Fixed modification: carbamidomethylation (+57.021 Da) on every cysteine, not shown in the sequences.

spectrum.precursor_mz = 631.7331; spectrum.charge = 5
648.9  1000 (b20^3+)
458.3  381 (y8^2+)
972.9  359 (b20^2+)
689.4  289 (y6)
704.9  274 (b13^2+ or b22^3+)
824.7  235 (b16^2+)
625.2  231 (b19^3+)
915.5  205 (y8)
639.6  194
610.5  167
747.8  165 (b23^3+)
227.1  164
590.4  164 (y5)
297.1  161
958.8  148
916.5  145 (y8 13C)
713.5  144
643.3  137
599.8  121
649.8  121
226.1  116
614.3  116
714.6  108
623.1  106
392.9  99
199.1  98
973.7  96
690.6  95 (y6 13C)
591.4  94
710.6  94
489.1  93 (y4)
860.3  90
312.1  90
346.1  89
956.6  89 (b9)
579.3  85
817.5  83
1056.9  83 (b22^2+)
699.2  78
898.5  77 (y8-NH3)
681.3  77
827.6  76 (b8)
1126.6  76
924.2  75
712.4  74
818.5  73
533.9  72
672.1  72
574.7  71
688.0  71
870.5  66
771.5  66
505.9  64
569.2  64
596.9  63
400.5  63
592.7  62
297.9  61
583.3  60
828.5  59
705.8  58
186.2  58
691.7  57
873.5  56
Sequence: VGAERNEAEARPKPAAPGAAPAQPEVTVSQR (confidence 99%)
PTMs: none
Molecular formula: C133H220N44O45
Bond coverage: 10 of 30
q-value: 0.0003
From protein: Histidine kinase (KEC54_05010, A0AAX3WL86)
Location: 284-314
Species: Methylorubrum extorquens
Residues the ladder does not order: V1-A8, A10-A16, P17-A19, P21-A22, P24-E25, V28-R31

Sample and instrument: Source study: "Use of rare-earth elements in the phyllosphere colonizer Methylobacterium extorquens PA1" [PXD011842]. Taxonomy: Methylorubrum extorquens PA1. Sample details: strain: PA1; material: bacterial cells. Protease: trypsin. The fragmentation method was HCD, and the measurements were made on Orbitrap Fusion. Fragment tolerance: 0.5 m/z.